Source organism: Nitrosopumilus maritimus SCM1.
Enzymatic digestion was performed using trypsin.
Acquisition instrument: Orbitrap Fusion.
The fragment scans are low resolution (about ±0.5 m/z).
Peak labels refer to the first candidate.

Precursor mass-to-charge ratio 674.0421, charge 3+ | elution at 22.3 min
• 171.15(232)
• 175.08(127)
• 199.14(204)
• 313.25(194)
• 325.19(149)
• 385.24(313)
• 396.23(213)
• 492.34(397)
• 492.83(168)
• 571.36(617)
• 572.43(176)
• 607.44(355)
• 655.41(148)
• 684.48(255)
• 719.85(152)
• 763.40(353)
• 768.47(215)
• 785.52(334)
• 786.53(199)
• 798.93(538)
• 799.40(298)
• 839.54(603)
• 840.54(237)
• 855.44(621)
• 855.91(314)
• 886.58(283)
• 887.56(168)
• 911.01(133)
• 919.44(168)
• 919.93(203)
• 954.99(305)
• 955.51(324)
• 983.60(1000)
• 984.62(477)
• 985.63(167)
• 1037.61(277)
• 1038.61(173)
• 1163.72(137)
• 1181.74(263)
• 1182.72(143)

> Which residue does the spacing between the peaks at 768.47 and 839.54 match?
The separation is 71.07, consistent with alanine (A) at residue mass 71.04.

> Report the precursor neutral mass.
Mass (neutral) 2019.104 Da, computed as (m/z − 1.00728) × 3.

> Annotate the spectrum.
385.24 is y_3 +PIR | 571.36 is y_5 +GE | 684.48 is y_6 +I | 785.52 is y_7 +T | 886.58 is y_8 +T | 983.60 is y_9 +P | 492.34 is y_9^2 | 1181.74 is y_11 +PT | 768.47 is b_7 | 839.54 is b_8 +A | 1037.61 is b_10 +PT | 1163.72 is y_11-H2O | 175.08 is y_1 or a_2 | 572.43 is y_5 M+1 | 786.53 is y_7 M+1 | 840.54 is b_8 M+1 | 887.56 is y_8 M+1 | 984.62 is y_9 M+1 | 1038.61 is b_10 M+1 | 1182.72 is y_11 M+1

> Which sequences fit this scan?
{"SDIKPVQAPTPTTIGEPIR": "99%"}